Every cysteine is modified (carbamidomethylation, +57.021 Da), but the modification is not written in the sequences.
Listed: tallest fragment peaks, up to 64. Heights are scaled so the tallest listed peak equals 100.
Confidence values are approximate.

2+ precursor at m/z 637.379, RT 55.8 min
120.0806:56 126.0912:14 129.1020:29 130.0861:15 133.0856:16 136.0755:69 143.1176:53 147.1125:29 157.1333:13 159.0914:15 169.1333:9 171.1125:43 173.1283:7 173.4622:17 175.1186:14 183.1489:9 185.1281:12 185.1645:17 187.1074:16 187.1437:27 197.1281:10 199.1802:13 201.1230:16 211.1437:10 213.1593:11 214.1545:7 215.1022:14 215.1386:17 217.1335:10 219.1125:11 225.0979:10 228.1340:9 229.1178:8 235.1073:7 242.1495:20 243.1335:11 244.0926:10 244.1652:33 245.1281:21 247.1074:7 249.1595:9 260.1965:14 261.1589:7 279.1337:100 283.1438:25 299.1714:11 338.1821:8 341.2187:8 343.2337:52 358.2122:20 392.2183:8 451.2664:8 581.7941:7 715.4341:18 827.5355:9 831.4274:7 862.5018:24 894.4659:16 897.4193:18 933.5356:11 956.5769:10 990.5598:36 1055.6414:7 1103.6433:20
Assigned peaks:
| m/z | ion |
|---|---|
| 147.1125 | y1 +K |
| 343.2337 | y3 +PV |
| 715.4341 | y7 |
| 862.5018 | y8 +F |
| 933.5356 | y9 +A |
| 990.5598 | y10 +G |
| 1103.6433 | y11 +L |
| 171.1125 | b2 +AV |
| 341.2187 | b4 +LG |
| 129.1020 | y1-H2O |
| 130.0861 | y1-NH3 |
| 143.1176 | a2 |
| 242.1495 | internal-LGA |
| 120.0806 | imm(F) |
First choice: AVLGAFSATIPVK
Match probability: 99%
Mods: none
Theoretical neutral mass: 1272.7442 Da
Explained intensity: 35%
Bonds covered: 7 of 12
Precursor neutral mass: 1272.743 Da

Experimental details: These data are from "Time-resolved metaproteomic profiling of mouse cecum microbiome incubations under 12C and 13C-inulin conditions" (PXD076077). Peptides were produced with trypsin as the protease. Instrument = Orbitrap Fusion; fragmentation = HCD.